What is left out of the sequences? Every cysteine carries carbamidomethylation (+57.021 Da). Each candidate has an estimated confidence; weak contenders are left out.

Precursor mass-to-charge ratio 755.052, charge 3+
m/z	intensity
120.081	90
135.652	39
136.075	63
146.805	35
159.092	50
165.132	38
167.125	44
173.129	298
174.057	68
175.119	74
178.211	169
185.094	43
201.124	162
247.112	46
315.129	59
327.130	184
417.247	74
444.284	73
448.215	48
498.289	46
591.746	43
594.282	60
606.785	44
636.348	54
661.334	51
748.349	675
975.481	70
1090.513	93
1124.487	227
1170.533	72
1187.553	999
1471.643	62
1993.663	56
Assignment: TVTTLYIGNLPDNISEDELR
Probability correct: 0.90
Modified residues: none
Intensity explained: 68%
Measured neutral mass: 2262.134 Da
Order not shown by the fragments: T1-V2, T3-L10, N13-I14, S15-D17, E18-L19
Peaks accounted for:
120.081	90	?
135.652	39	?
136.075	63	Imm-Y
146.805	35	?
159.092	50	?
165.132	38	?
167.125	44	?
173.129	298	a2
174.057	68	?
175.119	74	y1
178.211	169	?
185.094	43	?
201.124	162	b2
247.112	46	?
315.129	59	?
327.130	184	internal-PDN
417.247	74	y3
444.284	73	?
448.215	48	?
498.289	46	b5-H2O
591.746	43	?
594.282	60	y10^2+
606.785	44	?
636.348	54	?
661.334	51	?
748.349	675	y6
975.481	70	y8
1090.513	93	y9
1124.487	227	?
1170.533	72	y10-NH3
1187.553	999	y10
1471.643	62	?
1993.663	56	?

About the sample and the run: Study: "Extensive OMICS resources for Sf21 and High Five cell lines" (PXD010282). The study covers Spodoptera frugiperda and Trichoplusia ni. The proteins were cleaved with trypsin. Fragment peaks have been charge-reduced to 1+ wherever their charge could be determined.